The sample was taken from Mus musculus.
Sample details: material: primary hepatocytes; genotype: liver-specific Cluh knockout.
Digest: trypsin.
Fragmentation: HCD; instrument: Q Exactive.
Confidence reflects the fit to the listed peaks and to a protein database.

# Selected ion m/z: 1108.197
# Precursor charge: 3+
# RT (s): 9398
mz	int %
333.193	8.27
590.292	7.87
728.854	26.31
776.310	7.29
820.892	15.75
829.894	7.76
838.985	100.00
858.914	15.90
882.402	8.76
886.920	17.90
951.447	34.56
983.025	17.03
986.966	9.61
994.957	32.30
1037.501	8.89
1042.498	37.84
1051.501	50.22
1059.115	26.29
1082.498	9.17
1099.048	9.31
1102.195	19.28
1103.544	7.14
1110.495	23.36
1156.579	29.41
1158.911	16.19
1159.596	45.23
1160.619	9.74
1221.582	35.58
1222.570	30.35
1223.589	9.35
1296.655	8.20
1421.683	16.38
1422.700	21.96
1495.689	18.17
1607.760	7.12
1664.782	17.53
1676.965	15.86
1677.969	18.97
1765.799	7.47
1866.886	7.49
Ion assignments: 333.193: y2 | 590.292: y4 | 882.402: y6 | 1221.582: y9 | 1421.683: y11 | 1607.760: y13 | 1664.782: y14 | 1765.799: y15 | 1866.886: y16 | 1082.498: y18 2+ | 1159.596: b10 | 1296.655: b11 | 728.854: b12 2+ | 829.894: b14 2+ | 886.920: b16 2+ | 951.447: b17 2+ | 994.957: b18 2+ | 1051.501: b19 2+ | 1156.579: b21 2+ | 1495.689: b26 2+ | 820.892: b14-H2O 2+ | 1042.498: b19-H2O 2+ | 1099.048: b20-H2O 2+ | 1102.195: precursor-H2O 3+ | 776.310: internal PEEYEQ
Ranked matches:
1. TSNLRFPTLEHC[Carbamidomethyl]TTGGESLLPEEYEQWK: 0.98
Modified residues: carbamidomethylation on C12; Elemental formula: C146H220N38O49S; Bonds covered: 14 of 27; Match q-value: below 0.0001; Measured neutral mass: 3321.569 Da; Residues whose order the peaks leave open: T1-E10, L20-P21, E23-Y24, E25-Q26, W27-K28